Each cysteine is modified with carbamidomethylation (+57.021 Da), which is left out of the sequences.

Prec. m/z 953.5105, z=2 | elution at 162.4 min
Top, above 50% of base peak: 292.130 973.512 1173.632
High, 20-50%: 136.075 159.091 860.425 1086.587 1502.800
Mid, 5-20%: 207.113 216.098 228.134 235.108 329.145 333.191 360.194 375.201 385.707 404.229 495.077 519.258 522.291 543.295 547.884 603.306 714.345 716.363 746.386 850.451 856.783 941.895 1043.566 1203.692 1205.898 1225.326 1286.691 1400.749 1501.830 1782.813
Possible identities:
* AYGLTNLSLLNGGLDAWK (confidence 99%)
Formula: C87H136N22O26
Theoretical neutral mass: 1904.9996 Da
Error: +3.6 ppm
Bond coverage: 13 of 17
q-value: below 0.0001
Observed mass: 1905.006 Da
Order not fixed by the main ion series: A1-Y2, G12-L14, W17-K18
Assigned peaks: [(333.19, "y2"), (404.23, "y3"), (519.26, "y4"), (746.39, "y7"), (860.43, "y8"), (973.51, "y9"), (1086.59, "y10"), (1173.63, "y11"), (1286.69, "y12"), (1400.75, "y13"), (1501.83, "y14"), (235.11, "b2"), (292.13, "b3"), (1502.80, "b15"), (716.36, "b7-NH3"), (207.11, "a2"), (216.10, "internal TN"), (228.13, "internal NL"), (136.08, "Y immonium"), (159.09, "W immonium")]

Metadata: Sample: Caenorhabditis elegans. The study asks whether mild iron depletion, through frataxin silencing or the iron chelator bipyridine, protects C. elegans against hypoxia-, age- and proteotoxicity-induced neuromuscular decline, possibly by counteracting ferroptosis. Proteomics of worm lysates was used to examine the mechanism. Recorded for this sample: material: whole worms; extract: tryptic digest of worm lysate. The peptides result from digestion with trypsin. Acquisition was done on Q Exactive.